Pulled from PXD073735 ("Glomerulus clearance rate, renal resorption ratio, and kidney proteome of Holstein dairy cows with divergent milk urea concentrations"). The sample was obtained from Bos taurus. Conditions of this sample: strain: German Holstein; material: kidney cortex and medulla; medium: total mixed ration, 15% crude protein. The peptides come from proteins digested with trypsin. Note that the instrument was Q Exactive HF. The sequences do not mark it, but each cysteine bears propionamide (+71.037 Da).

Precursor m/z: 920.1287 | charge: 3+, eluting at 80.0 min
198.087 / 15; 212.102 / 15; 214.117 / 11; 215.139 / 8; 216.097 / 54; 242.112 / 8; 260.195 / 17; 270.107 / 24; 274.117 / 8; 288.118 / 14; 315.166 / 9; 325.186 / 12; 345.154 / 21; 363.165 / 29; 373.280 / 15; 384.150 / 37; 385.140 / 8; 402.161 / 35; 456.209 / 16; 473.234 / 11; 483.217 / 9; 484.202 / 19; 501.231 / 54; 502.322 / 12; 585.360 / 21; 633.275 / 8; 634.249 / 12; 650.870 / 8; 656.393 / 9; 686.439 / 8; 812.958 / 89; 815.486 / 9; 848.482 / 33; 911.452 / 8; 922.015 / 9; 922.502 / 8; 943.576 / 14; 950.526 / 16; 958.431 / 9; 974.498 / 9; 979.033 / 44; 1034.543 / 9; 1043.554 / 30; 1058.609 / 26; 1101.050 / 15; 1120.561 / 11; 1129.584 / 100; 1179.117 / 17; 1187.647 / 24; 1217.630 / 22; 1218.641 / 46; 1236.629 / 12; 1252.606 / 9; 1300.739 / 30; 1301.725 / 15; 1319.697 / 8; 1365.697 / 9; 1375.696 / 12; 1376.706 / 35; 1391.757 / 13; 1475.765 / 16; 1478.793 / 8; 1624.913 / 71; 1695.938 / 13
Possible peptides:
* DATNVGDEGGFAPNILEN[+0.9840]KEALELLK (0.99)
Calculated mass: 2757.3709 Da; Error: -2.4 ppm; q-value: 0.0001; Order taken from the database: D1-T3, P13-I15, A21-L22, L25-K26
Fragment ions:
int TN-H2O 198.087
int PN 212.102
int NV 214.117
int TN 216.097
y2 260.195
b3-H2O 270.107
b3 288.118
int TNV 315.166
int PNI 325.186
y3 373.280
b4-H2O 384.150
b4-NH3 385.140
b4 402.161
a5 473.234
b5-H2O 483.217
b5-NH3 484.202
b5 501.231
y4 502.322
y11++ 650.870
y6 686.439
y14++ 812.958
y7 815.486
y15++ 848.482
y16++ 922.015
y8 943.576
y17++ 950.526
y18++ 979.033
y19-H2O++ 1034.543
y19++ 1043.554
y9 1058.609
y20++ 1101.050
y21-H2O++ 1120.561
y21++ 1129.584
y22++ 1179.117
y10 1187.647
y11 1300.739
y14 1624.913
y15 1695.938